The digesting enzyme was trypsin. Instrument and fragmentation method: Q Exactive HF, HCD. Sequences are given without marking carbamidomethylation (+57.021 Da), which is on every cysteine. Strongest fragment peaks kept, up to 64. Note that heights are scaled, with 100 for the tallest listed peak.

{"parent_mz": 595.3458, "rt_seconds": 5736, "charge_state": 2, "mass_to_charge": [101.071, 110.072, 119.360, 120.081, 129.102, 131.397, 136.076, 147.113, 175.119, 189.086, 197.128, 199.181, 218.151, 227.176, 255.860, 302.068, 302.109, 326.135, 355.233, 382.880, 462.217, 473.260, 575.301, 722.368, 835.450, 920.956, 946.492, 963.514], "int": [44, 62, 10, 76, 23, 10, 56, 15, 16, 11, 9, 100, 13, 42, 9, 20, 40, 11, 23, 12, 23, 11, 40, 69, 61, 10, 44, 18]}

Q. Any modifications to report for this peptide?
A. No modifications to list.

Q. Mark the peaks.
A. immonium Q 101.071, immonium F 120.081, y1-H2O 129.102, y1 147.113, a2 199.181, y2 218.151, b2 227.176, b3 355.233, y4 462.217, y8-H2O^2 473.260, y5 575.301, y6 722.368, y7 835.450, y8-NH3 946.492, y8 963.514

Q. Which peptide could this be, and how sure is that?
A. LLQLFLDEAK (almost certain)

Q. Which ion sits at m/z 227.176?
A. The ion observed at m/z 227.176 is b2. It represents the first 2 residues (LL), charge 1+.

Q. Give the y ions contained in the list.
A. y1, y2, y4, y5, y6, y7 and y8.

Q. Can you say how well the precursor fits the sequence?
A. The deviation from the calculated m/z of 595.3450 is +1.4 ppm.